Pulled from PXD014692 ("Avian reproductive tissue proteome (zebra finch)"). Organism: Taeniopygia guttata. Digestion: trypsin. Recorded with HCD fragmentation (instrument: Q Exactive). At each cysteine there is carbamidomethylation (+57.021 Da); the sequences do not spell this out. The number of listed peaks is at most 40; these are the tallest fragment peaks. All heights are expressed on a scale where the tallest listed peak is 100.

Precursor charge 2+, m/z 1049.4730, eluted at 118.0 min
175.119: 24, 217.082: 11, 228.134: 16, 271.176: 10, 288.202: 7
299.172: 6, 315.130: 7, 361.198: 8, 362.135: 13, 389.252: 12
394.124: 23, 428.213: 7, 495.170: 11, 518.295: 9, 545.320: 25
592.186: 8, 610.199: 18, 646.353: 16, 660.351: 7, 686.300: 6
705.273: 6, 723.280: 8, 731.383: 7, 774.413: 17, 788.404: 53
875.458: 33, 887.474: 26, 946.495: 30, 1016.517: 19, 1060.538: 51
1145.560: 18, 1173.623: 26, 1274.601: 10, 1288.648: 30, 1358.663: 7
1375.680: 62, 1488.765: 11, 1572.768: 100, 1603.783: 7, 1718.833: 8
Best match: DTYDDLSDLNATQQETLR (prob. 90%)
Formula: C86H136N24O37
Monoisotopic mass: 2096.9498 Da
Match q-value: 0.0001
From protein: Membrane-associated progesterone receptor component 1 (PGRMC1, A0A674HA47)
Position in protein: 135-152
Neutral mass: 2096.931 Da
Residues whose order the peaks leave open: D1-T2
Peak labels:
y1 175.119
b2 217.082
int LN 228.134
y2-NH3 271.176
y2 288.202
int LNA 299.172
b3-H2O 362.135
y3 389.252
int YDD 394.124
b4 495.170
y4 518.295
b5-H2O 592.186
b5 610.199
y5 646.353
b6-H2O 705.273
b6 723.280
y6 774.413
y7 875.458
y8 946.495
y9 1060.538
y10 1173.623
y11 1288.648
y12-NH3 1358.663
y12 1375.680
y13 1488.765
y14 1603.783
y15 1718.833